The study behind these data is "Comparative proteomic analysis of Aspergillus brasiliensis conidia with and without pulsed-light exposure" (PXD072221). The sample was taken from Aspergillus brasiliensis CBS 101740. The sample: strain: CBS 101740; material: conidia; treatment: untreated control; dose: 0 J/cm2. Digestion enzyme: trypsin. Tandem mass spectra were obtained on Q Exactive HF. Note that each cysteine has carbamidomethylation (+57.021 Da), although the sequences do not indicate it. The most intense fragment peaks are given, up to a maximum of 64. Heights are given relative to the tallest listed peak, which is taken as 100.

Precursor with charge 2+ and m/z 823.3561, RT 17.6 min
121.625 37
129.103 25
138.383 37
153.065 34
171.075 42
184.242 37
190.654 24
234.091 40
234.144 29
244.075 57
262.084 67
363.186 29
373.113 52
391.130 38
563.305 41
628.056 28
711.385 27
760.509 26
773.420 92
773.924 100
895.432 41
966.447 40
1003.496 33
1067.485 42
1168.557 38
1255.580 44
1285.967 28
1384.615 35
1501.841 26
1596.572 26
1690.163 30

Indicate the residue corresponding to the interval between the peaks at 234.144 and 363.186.
The observed gap, 129.042, agrees with the residue mass of glutamate (E), 129.043.

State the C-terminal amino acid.
The residue is lysine (K).

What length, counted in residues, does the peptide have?
It contains 15 residues.

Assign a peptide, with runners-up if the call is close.
CTESTTANAM(ox)SLESK (very strong)

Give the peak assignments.
129.103 is y1-H2O, 234.091 is a2, 234.144 is y2, 244.075 is b2-H2O, 262.084 is b2, 363.186 is y3, 373.113 is b3-H2O, 391.130 is b3, 563.305 is y5, 895.432 is y8, 966.447 is y9, 1003.496 is y10-CH4SO, 1067.485 is y10, 1168.557 is y11, 1255.580 is y12, 1384.615 is y13